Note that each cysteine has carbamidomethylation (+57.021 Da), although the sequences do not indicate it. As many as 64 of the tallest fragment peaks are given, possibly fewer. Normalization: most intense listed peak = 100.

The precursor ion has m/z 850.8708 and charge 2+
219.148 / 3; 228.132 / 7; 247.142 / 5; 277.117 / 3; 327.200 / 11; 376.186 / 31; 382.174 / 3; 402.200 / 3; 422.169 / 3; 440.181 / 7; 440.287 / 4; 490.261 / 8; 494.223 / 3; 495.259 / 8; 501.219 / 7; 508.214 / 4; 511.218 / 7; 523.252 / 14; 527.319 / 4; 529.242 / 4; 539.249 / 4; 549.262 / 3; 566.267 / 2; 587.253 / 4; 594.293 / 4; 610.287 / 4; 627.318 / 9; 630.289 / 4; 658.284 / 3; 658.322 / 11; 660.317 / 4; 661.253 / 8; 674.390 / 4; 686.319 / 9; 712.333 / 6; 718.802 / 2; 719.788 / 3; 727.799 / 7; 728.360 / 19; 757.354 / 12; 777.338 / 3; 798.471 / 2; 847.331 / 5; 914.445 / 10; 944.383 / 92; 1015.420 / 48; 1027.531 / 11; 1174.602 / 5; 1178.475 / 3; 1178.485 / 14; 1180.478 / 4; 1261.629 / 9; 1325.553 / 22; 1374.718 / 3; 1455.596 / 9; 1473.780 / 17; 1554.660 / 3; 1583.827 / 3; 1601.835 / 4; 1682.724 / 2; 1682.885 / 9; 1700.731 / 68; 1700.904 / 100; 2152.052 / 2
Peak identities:
y4 501.219
y5 661.253
y6 847.331
y7 944.383
y8 1015.420
y8 2+ 508.214
y9 1178.485
y10 1325.553
y11 2+ 727.799
y12 2+ 777.338
b2 247.142
b3 376.186
b4 523.252
b5 686.319
b6 757.354
y11-H2O 2+ 718.802
a2 219.148
a4 495.259
a5 658.322
precursor 1700.731
internal EF 277.117
internal FYA 382.174
internal EFY-H2O 422.169
internal EFY 440.181
internal EFYA 511.218
internal VEFY 539.249
Assignment: FVEFYAPWCGHCK
Probability: 99%
Formula: C80H105N19O19S2
Theoretical neutral mass: 1699.7276 Da
Mass error: -0.3 ppm
Intensity explained: 56%
Backbone bonds with an ion: 9 of 12
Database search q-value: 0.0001
Protein: Protein disulfide-isomerase (P4hb, P09103)
Protein positions: 391-403
Measured neutral mass: 1699.727 Da
Peptide ends: one end was not made by the enzyme
Order taken from the database: G10-K13

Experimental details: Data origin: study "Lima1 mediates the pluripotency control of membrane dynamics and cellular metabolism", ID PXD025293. Sampled organism(s): Mus musculus. Recorded for this sample: treatment: proximity-dependent biotinylation of Lima1 interactors; extract: anti-biotin antibody enrichment of biotinylated peptides. For digestion, trypsin was used. The instrument in this experiment was timsTOF Pro. Peaks come from MaxQuant's processed lists, in which most multiply charged fragments are given as 1+.